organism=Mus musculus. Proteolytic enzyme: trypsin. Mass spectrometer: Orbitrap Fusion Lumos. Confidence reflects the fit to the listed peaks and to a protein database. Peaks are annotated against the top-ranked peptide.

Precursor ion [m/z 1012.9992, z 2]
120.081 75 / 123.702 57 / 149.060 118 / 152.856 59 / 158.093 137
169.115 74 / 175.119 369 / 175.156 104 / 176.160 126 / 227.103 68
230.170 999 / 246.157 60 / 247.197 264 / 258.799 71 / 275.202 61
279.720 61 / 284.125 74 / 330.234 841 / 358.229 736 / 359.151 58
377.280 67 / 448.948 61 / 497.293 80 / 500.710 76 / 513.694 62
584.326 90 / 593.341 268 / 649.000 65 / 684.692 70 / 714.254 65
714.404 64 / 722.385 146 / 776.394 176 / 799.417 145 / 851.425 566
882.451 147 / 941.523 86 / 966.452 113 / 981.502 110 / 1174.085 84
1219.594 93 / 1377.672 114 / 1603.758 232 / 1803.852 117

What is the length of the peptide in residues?
16 residues in total.

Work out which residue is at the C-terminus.
R, that is, arginine.

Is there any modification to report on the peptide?
Yes. Modification list: a TMT 6/10/11-plex tag on the N-terminus and oxidation on M7.

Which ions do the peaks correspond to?
120.081 immonium F
158.093 y1-NH3+
175.119 y1+
227.103 internal PE
230.170 whole tag
246.157 y2+
284.125 internal PEG
330.234 a1+
358.229 b1+
584.326 b3+
593.341 y5+
722.385 y6+
799.417 b6+
851.425 y7+
882.451 b7-CH4SO+
966.452 y8+
1219.594 y11-CH4SO+
1377.672 y13-CH4SO+
1603.758 y15-CH4SO+

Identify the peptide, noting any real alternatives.
[+229.1629]-QPEGTGM[+15.9949]IDEEFTVAR
How sure: secure